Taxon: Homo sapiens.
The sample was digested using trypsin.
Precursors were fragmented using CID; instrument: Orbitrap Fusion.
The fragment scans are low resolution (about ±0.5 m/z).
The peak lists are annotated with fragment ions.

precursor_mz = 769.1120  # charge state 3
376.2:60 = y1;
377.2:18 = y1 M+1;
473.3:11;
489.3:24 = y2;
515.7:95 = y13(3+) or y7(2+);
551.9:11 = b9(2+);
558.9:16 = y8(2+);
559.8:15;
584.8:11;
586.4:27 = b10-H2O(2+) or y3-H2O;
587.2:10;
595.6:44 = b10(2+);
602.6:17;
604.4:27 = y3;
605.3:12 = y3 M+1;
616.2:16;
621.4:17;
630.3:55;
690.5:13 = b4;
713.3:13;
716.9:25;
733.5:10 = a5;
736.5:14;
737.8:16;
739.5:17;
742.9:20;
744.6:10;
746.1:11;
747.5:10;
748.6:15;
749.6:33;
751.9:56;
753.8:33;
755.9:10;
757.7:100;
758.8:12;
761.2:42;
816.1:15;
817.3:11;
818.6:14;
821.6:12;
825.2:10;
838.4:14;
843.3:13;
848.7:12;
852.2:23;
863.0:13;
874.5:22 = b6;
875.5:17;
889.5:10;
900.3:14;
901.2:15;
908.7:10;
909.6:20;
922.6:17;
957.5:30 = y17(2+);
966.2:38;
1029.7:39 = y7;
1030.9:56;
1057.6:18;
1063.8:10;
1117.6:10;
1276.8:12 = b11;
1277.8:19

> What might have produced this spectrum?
{"(+229.16)-YLLAALGGNSSPSAK(+42.01)DIK(+229.16)": 0.99}

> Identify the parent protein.
Large ribosomal subunit protein P2 (RPLP2, P05387), residues 7 to 24.

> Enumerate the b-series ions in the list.
b4, b6, b9, b10 and b11.

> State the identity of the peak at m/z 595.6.
Identity of m/z 595.6: b10(2+) - the first 10 residues (YLLAALGGNS), charge 2+.

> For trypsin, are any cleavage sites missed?
No.